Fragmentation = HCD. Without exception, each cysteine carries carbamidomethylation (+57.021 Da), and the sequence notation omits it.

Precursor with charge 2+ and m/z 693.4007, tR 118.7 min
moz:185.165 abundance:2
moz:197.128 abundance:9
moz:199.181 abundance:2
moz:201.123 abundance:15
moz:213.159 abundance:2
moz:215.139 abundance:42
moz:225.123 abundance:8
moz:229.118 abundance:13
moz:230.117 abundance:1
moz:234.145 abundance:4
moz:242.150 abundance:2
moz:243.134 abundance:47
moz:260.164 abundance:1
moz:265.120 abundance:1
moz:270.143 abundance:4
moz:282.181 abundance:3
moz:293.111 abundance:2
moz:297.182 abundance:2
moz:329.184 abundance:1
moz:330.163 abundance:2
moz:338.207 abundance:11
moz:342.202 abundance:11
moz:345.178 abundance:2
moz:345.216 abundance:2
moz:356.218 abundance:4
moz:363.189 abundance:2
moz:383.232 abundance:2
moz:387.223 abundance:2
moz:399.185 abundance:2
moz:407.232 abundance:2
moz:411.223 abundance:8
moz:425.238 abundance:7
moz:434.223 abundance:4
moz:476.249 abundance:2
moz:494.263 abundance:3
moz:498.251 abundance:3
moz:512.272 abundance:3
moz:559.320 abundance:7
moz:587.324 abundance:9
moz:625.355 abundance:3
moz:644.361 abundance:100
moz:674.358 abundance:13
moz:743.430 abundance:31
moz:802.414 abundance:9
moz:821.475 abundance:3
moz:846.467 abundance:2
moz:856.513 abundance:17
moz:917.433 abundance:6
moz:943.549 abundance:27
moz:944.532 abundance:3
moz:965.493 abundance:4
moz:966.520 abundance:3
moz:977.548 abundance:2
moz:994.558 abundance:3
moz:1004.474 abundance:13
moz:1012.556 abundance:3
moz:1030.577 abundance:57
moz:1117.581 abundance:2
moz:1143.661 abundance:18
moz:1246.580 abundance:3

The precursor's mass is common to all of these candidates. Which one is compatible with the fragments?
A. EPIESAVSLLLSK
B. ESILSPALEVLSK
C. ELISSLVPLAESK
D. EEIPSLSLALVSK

ELISSLVPLAESK (C). In terms of matched b and y ions, the counts are 1 for A, 4 for B, 11 for C and 1 for D.

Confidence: very high, 99%
Assigned peaks: 185.17 = internal-LV-28, 197.13 = internal-VP, 201.12 = internal-IS, 213.16 = internal-LV, 215.14 = a2, 225.12 = b2-18, 234.15 = y2, 243.13 = b2, 282.18 = internal-PLA, 338.21 = b3-18, 345.18 = y3-18, 356.22 = b3, 363.19 = y3, 387.22 = internal-SSLV, 411.22 = internal-PLAE, 425.24 = b4-18, 434.22 = y4, 512.27 = b5-18, 625.36 = b6-18, 644.36 = y6, 743.43 = y7, 821.48 = b8-18, 856.51 = y8, 943.55 = y9, 1030.58 = y10, 1143.66 = y11